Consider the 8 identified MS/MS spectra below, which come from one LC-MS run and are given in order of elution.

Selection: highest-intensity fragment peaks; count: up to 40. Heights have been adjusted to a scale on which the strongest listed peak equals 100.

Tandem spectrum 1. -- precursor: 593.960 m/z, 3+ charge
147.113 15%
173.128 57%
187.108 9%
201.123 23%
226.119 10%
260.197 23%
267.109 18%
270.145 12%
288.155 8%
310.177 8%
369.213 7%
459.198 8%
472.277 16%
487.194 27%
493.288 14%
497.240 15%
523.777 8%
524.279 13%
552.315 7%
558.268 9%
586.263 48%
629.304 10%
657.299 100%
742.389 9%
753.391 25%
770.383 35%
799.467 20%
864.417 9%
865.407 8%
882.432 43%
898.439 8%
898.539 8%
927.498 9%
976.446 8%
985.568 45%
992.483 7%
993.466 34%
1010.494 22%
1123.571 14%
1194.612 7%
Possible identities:
  HEGYVALQESNNKYK (confidence 99%)
Peak identities:
m/z 147.113: y1
m/z 310.177: y2
m/z 552.315: y4
m/z 753.391: y6
m/z 882.432: y7
m/z 1010.494: y8
m/z 1123.571: y9
m/z 1194.612: y10
m/z 267.109: b2
m/z 487.194: b4
m/z 586.263: b5
m/z 657.299: b6
m/z 770.383: b7
m/z 898.439: b8
m/z 864.417: y7-H2O
m/z 865.407: y7-NH3
m/z 992.483: y8-H2O
m/z 993.466: y8-NH3
m/z 497.240: y8-NH3^2+
m/z 459.198: a4
m/z 558.268: a5
m/z 629.304: a6
m/z 742.389: a7
Likely interfering peptide: TVSVAQKPDLK, 2+, precursor 593.34. Ions: b2 201.123, y2 260.197, b3 288.155, y4 472.277, y7 799.467, y8 898.539, y9 985.568

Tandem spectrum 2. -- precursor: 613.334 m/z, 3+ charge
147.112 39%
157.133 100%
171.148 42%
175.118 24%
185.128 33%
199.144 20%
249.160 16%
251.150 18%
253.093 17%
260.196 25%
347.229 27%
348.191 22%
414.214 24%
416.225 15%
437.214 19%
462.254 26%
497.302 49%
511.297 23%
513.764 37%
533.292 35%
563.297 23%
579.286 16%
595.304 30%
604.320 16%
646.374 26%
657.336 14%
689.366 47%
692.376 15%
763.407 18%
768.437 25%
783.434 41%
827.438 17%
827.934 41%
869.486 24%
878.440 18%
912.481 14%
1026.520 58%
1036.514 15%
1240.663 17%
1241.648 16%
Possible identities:
  AIYLHDKQTGTVHNLK (confidence 99%)
Peak identities:
m/z 147.112: y1
m/z 260.196: y2
m/z 511.297: y4
m/z 768.437: y7
m/z 869.486: y8
m/z 1240.663: y11
m/z 689.366: y12^2+
m/z 827.438: y14^2+
m/z 185.128: b2
m/z 348.191: b3
m/z 157.133: a2
m/z 414.214: internal YLH

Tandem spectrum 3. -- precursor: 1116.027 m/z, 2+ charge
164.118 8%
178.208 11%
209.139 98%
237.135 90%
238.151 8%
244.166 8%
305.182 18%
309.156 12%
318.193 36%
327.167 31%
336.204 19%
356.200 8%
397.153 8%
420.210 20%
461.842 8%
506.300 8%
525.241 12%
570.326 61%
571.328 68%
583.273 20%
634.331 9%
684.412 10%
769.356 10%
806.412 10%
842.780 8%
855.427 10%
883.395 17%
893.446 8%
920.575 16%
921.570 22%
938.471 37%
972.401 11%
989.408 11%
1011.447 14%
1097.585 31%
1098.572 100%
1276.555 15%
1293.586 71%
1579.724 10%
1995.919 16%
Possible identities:
  HVVNTTTANPGQQNWYDASK (confidence 99%)
Peak identities:
m/z 305.182: y3
m/z 420.210: y4
m/z 583.273: y5
m/z 769.356: y6
m/z 883.395: y7
m/z 1011.447: y8
m/z 1293.586: y11
m/z 1579.724: y14
m/z 237.135: b2
m/z 336.204: b3
m/z 938.471: b9
m/z 1276.555: y11-NH3
m/z 318.193: b3-H2O
m/z 634.331: b6-H2O
m/z 806.412: b8-H2O
m/z 209.139: a2
m/z 525.241: internal PGQQN

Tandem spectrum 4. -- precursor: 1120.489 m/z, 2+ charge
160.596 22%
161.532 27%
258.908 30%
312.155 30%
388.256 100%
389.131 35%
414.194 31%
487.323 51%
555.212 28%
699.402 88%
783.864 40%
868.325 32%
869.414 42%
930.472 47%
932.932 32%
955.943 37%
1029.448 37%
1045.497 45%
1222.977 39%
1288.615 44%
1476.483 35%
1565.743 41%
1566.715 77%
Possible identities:
  DTDGDGIYDKDDAC[Carbamidomethyl]PDVAGLK (confidence 90%)
Peak identities:
m/z 388.256: y4
m/z 487.323: y5
m/z 699.402: y7
m/z 930.472: y9
m/z 1045.497: y10
m/z 1288.615: y12
m/z 1566.715: y14
m/z 783.864: y14^2+
m/z 389.131: b4
m/z 868.325: b16-H2O^2+
m/z 312.155: internal PDV

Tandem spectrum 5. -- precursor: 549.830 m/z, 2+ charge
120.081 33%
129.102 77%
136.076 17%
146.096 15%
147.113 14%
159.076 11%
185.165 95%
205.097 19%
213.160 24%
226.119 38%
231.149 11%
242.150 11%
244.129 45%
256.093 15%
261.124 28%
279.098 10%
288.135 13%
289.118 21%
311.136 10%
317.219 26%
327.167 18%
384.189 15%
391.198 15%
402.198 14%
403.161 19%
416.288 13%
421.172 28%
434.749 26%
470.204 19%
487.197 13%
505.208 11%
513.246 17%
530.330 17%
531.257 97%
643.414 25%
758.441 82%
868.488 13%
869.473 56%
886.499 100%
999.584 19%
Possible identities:
  VLQDLNVGIK (confidence 99%)
Peak identities:
m/z 147.113: y1
m/z 317.219: y3
m/z 416.288: y4
m/z 530.330: y5
m/z 643.414: y6
m/z 758.441: y7
m/z 886.499: y8
m/z 999.584: y9
m/z 213.160: b2
m/z 129.102: y1-H2O
m/z 868.488: y8-H2O
m/z 869.473: y8-NH3
m/z 434.749: y8-H2O^2+
m/z 185.165: a2
m/z 242.150: internal LQ

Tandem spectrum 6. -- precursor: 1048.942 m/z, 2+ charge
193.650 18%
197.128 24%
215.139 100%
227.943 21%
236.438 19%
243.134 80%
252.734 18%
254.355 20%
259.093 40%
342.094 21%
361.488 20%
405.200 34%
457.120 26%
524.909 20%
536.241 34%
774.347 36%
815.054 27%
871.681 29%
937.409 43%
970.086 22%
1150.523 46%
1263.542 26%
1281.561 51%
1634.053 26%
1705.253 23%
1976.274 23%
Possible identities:
  IEEDDDVMNVYHTMKEE (confidence 90%)
Peak identities:
m/z 405.200: y3
m/z 536.241: y4
m/z 774.347: y6
m/z 937.409: y7
m/z 1150.523: y9
m/z 1281.561: y10
m/z 243.134: b2
m/z 259.093: y2-H2O
m/z 1263.542: y10-H2O
m/z 215.139: a2

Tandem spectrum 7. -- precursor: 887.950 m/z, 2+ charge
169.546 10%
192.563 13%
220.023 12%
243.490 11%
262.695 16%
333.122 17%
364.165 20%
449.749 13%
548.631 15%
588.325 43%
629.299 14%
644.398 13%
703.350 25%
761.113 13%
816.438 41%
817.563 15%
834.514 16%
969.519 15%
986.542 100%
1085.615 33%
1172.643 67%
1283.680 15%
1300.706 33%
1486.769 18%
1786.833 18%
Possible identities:
  AAM[Oxidation]GQQSVGIIDNWLR (confidence 90%)
Peak identities:
m/z 588.325: y4
m/z 703.350: y5
m/z 816.438: y6
m/z 986.542: y8
m/z 1085.615: y9
m/z 1172.643: y10
m/z 1300.706: y11
m/z 969.519: y8-NH3
m/z 1283.680: y11-NH3
m/z 333.122: internal M[Oxidation]GQ

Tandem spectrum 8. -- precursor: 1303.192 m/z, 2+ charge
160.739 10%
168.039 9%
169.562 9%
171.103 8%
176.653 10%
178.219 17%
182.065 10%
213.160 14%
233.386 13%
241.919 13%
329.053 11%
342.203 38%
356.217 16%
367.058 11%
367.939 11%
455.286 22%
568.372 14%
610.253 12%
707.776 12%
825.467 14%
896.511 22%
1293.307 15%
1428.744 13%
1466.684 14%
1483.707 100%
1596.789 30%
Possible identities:
  VLELLAEGALLPNFTQTEFDKEK (confidence 90%)
Peak identities:
m/z 1483.707: y12
m/z 1596.789: y13
m/z 213.160: b2
m/z 342.203: b3
m/z 455.286: b4
m/z 568.372: b5
m/z 825.467: b8
m/z 896.511: b9
m/z 1466.684: y12-NH3
m/z 356.217: internal LEL

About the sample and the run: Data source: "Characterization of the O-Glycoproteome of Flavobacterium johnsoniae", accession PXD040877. The sample originates from Flavobacterium johnsoniae UW101. The sample: strain: UW101; extract: SDS-PAGE gel bands, trypsin digest. Digested with trypsin. Instrument for these spectra: Orbitrap Fusion Lumos.